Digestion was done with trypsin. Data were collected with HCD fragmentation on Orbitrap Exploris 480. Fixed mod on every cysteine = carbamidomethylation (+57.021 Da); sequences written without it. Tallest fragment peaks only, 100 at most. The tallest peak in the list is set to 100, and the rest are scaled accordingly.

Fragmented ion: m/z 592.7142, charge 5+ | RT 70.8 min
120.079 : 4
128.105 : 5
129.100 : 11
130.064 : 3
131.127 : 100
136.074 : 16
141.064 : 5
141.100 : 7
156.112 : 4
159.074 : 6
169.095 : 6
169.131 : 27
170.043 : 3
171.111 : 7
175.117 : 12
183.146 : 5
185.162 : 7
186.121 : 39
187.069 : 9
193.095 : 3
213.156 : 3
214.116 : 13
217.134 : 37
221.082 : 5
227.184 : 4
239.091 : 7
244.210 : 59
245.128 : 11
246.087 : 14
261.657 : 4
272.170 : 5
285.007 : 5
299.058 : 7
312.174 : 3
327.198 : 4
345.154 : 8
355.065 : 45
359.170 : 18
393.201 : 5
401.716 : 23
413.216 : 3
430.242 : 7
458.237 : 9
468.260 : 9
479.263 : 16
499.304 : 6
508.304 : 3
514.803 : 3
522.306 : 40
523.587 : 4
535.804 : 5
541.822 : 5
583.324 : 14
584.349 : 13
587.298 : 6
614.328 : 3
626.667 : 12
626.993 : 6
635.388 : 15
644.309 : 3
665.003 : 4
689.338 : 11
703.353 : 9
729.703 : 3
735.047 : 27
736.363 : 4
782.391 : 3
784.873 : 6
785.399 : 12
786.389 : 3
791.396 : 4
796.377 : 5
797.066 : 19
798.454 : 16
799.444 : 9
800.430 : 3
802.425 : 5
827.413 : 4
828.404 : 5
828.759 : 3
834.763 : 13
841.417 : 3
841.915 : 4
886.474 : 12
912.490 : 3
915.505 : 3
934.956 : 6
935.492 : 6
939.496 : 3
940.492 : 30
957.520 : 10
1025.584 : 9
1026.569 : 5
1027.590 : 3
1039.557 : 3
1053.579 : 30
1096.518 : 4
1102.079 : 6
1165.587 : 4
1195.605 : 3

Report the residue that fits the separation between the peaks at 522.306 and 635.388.
Peak-to-peak difference 113.082; matches leucine or isoleucine (L/I), residue mass 113.084.

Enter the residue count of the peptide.
Residues: 25.

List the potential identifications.
  IMNVLGEPIDERGEIKTEHYLPIHR, very high

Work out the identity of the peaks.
{"y1": 175.117, "y2": 312.174, "y4": 522.306, "y4++": 261.657, "y5": 635.388, "y6": 798.454, "y7++": 468.260, "y9": 1165.587, "y15++": 939.496, "y15+++": 626.667, "y16+++": 665.003, "y18++": 1102.079, "y18+++": 735.047, "y20+++": 797.066, "y21+++": 834.763, "b2": 245.128, "b3": 359.170, "b4": 458.237, "a2": 217.134, "a4": 430.242, "internal NVL": 327.198, "internal MNV": 345.154, "immonium Y": 136.074}

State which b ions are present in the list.
b2, b3 and b4.

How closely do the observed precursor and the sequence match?
Referenced to the computed m/z of 592.7150, the error is -1.3 ppm.